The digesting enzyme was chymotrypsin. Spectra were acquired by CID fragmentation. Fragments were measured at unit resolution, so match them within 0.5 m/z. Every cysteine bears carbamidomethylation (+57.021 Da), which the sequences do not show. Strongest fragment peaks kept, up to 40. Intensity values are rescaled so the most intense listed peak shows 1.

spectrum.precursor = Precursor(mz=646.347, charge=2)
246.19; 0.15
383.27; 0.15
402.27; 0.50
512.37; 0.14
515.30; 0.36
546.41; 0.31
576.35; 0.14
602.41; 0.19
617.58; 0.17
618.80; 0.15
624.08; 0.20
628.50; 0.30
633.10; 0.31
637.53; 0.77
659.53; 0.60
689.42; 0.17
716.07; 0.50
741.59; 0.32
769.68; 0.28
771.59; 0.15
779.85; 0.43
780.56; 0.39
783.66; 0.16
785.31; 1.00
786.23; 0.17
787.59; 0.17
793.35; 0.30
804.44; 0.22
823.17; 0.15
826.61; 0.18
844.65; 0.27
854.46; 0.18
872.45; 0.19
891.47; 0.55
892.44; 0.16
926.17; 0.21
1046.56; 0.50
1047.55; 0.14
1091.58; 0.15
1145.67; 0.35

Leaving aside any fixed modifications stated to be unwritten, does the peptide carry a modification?
No.

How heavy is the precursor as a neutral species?
Using (m/z − 1.00728) × 2, the mass is 1290.679 Da.

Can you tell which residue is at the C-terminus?
The residue is glutamine (Q).

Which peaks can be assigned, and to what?
246.19	y2+
383.27	b4-H2O+
402.27	y3+
515.30	y4+
546.41	y10++
602.41	y5+
637.53	parent-H2O++
689.42	y6+
804.44	y7+
872.45	b9-H2O+
891.47	y8+
892.44	y8+ isotope
1046.56	b10+
1047.55	b10+ isotope
1091.58	y10+
1145.67	b11+

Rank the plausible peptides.
SLSISDSSIRVQ
Certainty: very high, 99%

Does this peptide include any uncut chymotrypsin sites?
1 left uncut: after L2.